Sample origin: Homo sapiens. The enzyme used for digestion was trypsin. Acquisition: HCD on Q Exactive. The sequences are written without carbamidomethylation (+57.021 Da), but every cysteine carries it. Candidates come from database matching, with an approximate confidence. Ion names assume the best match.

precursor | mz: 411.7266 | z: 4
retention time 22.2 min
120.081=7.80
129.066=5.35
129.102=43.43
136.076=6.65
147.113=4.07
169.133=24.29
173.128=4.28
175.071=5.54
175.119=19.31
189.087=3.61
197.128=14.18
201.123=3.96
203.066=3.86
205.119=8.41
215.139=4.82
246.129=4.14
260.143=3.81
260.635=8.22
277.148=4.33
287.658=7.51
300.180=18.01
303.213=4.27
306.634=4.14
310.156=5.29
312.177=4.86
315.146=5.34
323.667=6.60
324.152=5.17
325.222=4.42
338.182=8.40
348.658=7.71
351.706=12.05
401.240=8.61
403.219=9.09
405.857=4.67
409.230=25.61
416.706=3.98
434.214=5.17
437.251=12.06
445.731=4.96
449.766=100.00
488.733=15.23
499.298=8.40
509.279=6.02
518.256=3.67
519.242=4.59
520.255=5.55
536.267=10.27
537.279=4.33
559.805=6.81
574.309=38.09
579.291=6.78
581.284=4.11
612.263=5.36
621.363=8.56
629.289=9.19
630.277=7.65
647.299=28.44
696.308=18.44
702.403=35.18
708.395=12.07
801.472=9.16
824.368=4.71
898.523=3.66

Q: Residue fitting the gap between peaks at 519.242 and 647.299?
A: The spacing comes out at 128.057. That corresponds to glutamine (Q), residue mass 128.059.

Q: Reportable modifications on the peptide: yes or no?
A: None.

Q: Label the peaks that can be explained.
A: y1 +R (175.12), y2 +Y (338.18), y3 +V (437.25), y4 +H (574.31), y4²⁺ (287.66), y5 +K (702.40), y5²⁺ (351.71), y6 +V (801.47), y6²⁺ (401.24), y7 +P (898.52), y7²⁺ (449.77), y7³⁺ (300.18), y8²⁺ +V (499.30), b2 +DS (203.07), b5 +KTS (519.24), b6 +Q (647.30), b6²⁺ (324.15), b11³⁺ (403.22), b6-H2O (629.29), b6-NH3 (630.28), b6-H2O²⁺ (315.15), a2 (175.07), internal VP-CO (169.13), internal TS (189.09), internal VP (197.13), internal PVK (325.22), Imm-Y (136.08)

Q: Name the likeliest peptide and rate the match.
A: DSKTSQVPVKHVYR (firm)

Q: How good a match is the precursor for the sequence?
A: We calculate m/z 411.7271, so the error is -1.1 ppm.

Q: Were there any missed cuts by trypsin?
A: 2 left uncut: after K3 and K10.

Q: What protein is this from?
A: BTB/POZ domain-containing protein KCTD5 (KCTD5, Q9NXV2), residues 146 to 159.

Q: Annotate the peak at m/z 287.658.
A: The ion observed at m/z 287.658 is y4²⁺. It represents the last 4 residues (HVYR), charge 2+.